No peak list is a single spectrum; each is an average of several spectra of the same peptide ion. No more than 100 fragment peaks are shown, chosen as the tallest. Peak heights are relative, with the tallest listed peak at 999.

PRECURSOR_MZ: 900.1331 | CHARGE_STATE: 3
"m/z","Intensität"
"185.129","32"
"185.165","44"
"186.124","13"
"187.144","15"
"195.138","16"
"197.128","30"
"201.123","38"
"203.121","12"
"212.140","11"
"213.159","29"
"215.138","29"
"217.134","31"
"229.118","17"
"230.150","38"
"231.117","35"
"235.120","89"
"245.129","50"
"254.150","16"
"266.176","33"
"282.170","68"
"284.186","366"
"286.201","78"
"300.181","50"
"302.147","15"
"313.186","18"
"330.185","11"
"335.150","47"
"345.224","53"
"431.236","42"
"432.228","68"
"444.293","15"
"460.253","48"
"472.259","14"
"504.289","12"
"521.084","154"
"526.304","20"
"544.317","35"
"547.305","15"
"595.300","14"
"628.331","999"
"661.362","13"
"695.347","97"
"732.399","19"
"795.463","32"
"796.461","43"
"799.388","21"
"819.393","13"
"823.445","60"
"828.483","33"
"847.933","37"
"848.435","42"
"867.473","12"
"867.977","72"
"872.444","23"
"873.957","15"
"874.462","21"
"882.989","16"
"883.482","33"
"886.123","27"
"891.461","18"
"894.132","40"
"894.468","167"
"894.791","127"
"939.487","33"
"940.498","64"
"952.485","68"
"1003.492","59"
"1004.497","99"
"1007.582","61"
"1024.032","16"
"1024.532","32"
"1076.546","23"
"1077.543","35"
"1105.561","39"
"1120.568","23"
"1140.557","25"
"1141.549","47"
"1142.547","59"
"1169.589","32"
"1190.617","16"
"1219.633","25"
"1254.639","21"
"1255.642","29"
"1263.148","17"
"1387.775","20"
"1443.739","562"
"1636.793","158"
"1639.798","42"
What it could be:
1) FPVQYVNRPNLDFRGYAGTLASGR: strong, 90%
Mods: none
Molecular formula: C122H184N36O34
Calculated mass: 2697.3776 Da
Share of listed intensity explained: 42%
Protein's organism: Escherichia coli
Annotation:
| m/z | ion |
|---|---|
| 628.331 | y12++ |
| 1443.739 | b12 |
| 952.485 | y10 |
| 245.129 | b2 |
| 848.435 | b7 |
| 894.132 | parent-H2O+++ |
| 1105.561 | y20-NH3++ |
| 201.123 | internal LD-CO |
| 847.933 | y16++ |
| 1024.532 | y19-NH3++ M+1 |
| 1169.589 | y21-NH3++ |
| 185.129 | internal LA |
| 217.134 | a2 |
| 197.128 | internal PV |
| 1255.642 | y12 |
| 215.138 | internal TL |
| 874.462 | b14++ M+1 |
| 732.399 | y8 |
| 229.118 | internal LD |
| 1190.617 | b21++ |
| 1024.032 | y19-NH3++ |
| 873.957 | b14++ |
| 187.144 | internal TL-CO |
| 302.147 | y3-NH3 |
| 472.259 | b4 |
| 661.362 | y7 |

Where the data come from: Sample source (organism): Escherichia coli. Note that fragmentation was by HCD.